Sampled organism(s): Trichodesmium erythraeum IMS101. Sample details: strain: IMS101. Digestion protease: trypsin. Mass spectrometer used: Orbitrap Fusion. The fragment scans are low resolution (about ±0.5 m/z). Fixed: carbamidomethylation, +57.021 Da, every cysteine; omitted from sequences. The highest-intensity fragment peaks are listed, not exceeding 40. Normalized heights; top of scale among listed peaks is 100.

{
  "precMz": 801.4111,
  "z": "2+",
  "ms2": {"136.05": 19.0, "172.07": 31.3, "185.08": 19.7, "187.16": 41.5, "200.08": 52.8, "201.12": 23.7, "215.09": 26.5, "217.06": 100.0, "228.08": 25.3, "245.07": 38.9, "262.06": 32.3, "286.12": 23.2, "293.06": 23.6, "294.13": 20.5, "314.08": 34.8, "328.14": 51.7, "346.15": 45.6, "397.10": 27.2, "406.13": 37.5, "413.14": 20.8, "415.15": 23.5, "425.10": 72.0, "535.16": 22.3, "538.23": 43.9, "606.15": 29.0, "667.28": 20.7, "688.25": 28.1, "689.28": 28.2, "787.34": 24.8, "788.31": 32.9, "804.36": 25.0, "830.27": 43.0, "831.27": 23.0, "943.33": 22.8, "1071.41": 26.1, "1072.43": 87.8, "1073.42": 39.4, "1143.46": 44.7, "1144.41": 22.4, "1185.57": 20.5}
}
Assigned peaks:
  262.06 y2
  425.10 y3
  538.23 y4
  667.28 y5
  830.27 y6
  943.33 y7
  1072.43 y8
  1143.46 y9
  245.07 b2
  346.15 b3
  228.08 b2-NH3
  328.14 b3-H2O
  217.06 a2
  136.05 Imm-Y
  831.27 y6 13C
  1073.42 y8 13C
  1144.41 y9 13C
Peptide: MLTLAEIYEIYDK [99%]
Modifications: none
Calculated monoisotopic mass: 1600.8058 Da
Backbone bonds with an ion: 10 of 12
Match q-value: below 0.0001
Residues whose order the peaks leave open: M1-L2, D12-K13